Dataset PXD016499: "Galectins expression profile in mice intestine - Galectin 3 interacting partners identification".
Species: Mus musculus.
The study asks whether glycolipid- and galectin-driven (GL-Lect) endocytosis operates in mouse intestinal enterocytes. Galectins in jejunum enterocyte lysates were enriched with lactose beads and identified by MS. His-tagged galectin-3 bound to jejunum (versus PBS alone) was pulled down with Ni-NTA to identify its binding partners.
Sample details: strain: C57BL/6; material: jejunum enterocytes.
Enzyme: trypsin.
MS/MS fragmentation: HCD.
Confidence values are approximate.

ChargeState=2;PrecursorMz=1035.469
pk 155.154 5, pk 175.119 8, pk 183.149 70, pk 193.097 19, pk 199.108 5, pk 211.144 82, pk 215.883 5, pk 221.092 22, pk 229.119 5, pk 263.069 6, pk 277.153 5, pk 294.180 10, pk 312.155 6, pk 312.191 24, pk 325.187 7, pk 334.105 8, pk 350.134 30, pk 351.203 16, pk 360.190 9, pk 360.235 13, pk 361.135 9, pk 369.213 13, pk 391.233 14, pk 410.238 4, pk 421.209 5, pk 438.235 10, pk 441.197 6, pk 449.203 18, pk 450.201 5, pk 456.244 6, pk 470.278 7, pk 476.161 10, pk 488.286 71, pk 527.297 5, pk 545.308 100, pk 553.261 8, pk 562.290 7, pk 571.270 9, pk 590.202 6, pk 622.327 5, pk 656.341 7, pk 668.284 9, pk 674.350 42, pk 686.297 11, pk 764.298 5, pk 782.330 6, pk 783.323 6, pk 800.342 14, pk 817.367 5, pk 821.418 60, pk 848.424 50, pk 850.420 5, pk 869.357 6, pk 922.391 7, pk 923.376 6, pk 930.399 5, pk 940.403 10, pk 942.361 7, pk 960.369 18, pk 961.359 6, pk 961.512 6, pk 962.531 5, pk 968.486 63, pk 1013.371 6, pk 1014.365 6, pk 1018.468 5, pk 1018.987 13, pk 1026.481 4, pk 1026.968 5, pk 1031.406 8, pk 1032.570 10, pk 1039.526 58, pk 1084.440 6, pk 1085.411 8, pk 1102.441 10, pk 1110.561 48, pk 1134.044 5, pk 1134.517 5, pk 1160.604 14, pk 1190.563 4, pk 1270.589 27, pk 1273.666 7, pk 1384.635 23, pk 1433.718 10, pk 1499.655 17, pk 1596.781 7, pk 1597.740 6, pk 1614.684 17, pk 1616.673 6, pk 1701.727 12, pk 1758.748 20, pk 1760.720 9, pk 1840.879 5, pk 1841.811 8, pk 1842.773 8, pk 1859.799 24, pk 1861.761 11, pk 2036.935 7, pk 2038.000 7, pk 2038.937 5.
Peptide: (+26.02)-LATGSDDNC(+57.02)AAFFEGPPFK, moderate, 70%
Observed mass: 2068.923 Da
Explained peaks:
294.180: y2
391.233: y3
488.286: y4
545.308: y5
674.350: y6
821.418: y7
968.486: y8
1039.526: y9
1110.561: y10
1270.589: y11
1384.635: y12
1499.655: y13
1614.684: y14
1701.727: y15
1758.748: y16
1859.799: y17
930.399: y17²⁺
211.144: b2
312.191: b3
369.213: b4
456.244: b5
571.270: b6
686.297: b7
800.342: b8
960.369: b9
1031.406: b10
1102.441: b11
277.153: y2-NH3
470.278: y4-H2O
656.341: y6-H2O
1842.773: y17-NH3
351.203: b4-H2O
438.235: b5-H2O
553.261: b6-H2O
668.284: b7-H2O
782.330: b8-H2O
942.361: b9-H2O
1084.440: b11-H2O
1085.411: b11-NH3
183.149: a2
361.135: int TGSD